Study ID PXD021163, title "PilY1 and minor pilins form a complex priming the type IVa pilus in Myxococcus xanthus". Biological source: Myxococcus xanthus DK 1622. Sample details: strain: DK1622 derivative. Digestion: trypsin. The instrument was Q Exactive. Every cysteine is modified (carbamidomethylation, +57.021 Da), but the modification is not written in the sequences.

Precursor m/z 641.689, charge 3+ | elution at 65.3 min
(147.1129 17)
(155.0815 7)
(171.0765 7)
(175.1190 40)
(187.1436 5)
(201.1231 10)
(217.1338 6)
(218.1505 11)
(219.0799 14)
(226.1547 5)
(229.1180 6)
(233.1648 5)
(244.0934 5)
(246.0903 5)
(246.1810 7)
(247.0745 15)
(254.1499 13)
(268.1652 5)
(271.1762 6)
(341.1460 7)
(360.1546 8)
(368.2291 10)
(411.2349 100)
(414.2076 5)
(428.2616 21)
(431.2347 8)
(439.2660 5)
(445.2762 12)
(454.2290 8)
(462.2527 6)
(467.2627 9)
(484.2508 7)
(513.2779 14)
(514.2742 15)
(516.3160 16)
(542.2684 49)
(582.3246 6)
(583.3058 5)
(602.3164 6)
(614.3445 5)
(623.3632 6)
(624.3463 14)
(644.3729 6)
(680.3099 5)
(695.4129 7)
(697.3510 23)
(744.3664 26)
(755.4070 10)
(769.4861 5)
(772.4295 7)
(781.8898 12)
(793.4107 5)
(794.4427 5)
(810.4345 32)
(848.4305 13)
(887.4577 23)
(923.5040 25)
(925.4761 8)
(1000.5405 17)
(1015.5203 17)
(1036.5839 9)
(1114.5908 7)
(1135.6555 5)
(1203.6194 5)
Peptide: DLKPENILLDQQAGGIAK (very high)
Modifications: none
Chemical formula: C84H143N23O28
Theoretical neutral mass: 1922.0473 Da
Matched intensity: 27%
Bonds covered: 12 of 17
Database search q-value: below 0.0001
Species: Myxococcus xanthus
Residues whose order the peaks leave open: D1-L2, K3-E5, G14-I16
Peak identities: y1+ (147.11), a2+ (201.12), y2+ (218.15), b2+ (229.12), int PEN (341.15), y5+ (445.28), int PENI (454.23), y6+ (516.32), b5+ (583.31), y7+ (644.37), b6+ (697.35), y8-NH3+ (755.41), y8+ (772.43), b7-NH3+ (793.41), b7+ (810.43), y9+ (887.46), y10+ (1000.54)
Probably mixed in: RAEGQPPTTQVATLVGTLPYHEAK, charge 4, m/z 641.84; its peaks: b4+ (414.21), y4+ (484.25), b5+ (542.27), y6+ (744.37), y9+ (1015.52), y10+ (1114.59)